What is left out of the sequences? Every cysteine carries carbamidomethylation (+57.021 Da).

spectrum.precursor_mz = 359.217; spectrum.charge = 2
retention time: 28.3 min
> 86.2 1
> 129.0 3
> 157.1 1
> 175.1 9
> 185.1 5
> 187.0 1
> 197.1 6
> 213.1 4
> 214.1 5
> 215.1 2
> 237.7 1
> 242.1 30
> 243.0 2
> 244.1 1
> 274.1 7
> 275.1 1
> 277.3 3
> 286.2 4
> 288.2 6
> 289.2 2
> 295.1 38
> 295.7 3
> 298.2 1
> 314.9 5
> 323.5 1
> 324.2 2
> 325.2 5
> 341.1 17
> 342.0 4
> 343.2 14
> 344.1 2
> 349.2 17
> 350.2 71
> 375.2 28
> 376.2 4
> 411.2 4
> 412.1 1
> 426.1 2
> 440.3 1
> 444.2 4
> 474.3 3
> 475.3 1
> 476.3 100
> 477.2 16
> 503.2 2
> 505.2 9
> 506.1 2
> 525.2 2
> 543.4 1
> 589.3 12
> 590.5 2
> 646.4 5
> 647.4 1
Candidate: AGITTVR (prob. 0.99)
Mods: none
Formula: C30H56N10O10
Calculated monoisotopic mass: 716.4181 Da
Source protein: Imidazolonepropionase-like amidohydrolase (HNR31_002376, A0A7W0BYD6)
Location: 99-105
Taxon: Thermaerobacillus caldiproteolyticus
Measured neutral mass: 716.419 Da
Residues the ladder does not order: none
Interpreted peaks: [(129.0, "b2"), (175.1, "y1"), (214.1, "a3"), (242.1, "b3"), (274.1, "y2"), (295.1, "y5++"), (325.2, "b4-H2O"), (343.2, "b4"), (350.2, "p-H2O++"), (375.2, "y3"), (376.2, "y3 isotope"), (426.1, "b5-H2O"), (444.2, "b5"), (476.3, "y4"), (477.2, "y4 isotope"), (525.2, "b6-H2O"), (589.3, "y5"), (590.5, "y5 isotope"), (646.4, "y6"), (647.4, "y6 isotope")]

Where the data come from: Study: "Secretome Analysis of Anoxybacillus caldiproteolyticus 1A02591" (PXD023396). Taxonomy: Thermaerobacillus caldiproteolyticus. Peptides were produced with trypsin as the protease. Mass spectrometer LTQ Orbitrap Elite, fragmentation CID. The fragment scans are low resolution (about ±0.5 m/z).